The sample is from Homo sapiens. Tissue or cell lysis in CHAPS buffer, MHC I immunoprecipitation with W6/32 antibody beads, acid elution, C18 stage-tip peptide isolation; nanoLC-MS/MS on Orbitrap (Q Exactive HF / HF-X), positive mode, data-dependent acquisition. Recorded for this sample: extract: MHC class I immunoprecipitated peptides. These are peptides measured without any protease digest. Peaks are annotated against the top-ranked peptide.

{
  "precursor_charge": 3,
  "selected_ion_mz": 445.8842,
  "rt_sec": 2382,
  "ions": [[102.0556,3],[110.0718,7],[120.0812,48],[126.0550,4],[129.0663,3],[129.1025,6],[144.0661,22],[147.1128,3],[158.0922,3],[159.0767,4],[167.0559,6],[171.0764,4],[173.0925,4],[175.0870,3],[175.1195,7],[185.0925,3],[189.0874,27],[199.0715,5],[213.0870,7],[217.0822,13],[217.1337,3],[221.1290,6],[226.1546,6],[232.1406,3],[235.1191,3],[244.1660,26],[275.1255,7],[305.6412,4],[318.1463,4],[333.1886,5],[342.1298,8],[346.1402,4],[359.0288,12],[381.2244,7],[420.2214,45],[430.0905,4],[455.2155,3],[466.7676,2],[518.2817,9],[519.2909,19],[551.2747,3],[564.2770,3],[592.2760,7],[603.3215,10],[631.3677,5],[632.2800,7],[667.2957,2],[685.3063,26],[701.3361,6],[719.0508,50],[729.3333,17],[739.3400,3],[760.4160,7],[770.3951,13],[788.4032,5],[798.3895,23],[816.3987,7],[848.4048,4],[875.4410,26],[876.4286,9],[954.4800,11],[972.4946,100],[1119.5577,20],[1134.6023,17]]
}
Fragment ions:
mz,ion
147.11,y1 +K
244.17,y2 +P
381.22,y3 +H
518.28,y4 +H
631.37,y5 +I
760.42,y6 +E
875.44,y7 +D
972.49,y8 +P
1119.56,y9 +F
217.08,b2 +DT
129.10,y1-H2O
226.15,y2-H2O
954.48,y8-H2O
551.27,y9-H2O 2+
199.07,b2-H2O
346.14,b3-H2O
189.09,a2
185.09,int PD-CO
213.09,int PD
235.12,int HP
275.13,int HH
342.13,int PDE
455.22,int PDEI
592.28,int PDEIH
729.33,int PDEIHH
102.06,imm(E)
110.07,imm(H)
120.08,imm(F)
Ranked matches:
1) DTFPDEIHHPK | secure, 99%
Modifications: none
Elemental formula: C60H86N16O19
Calculated monoisotopic mass: 1334.6255 Da
Precursor mass error: +3.9 ppm
Bonds covered: 9 of 10
Organism: Homo sapiens
Measured neutral mass: 1334.631 Da
Stretches of unproven order: D1-T2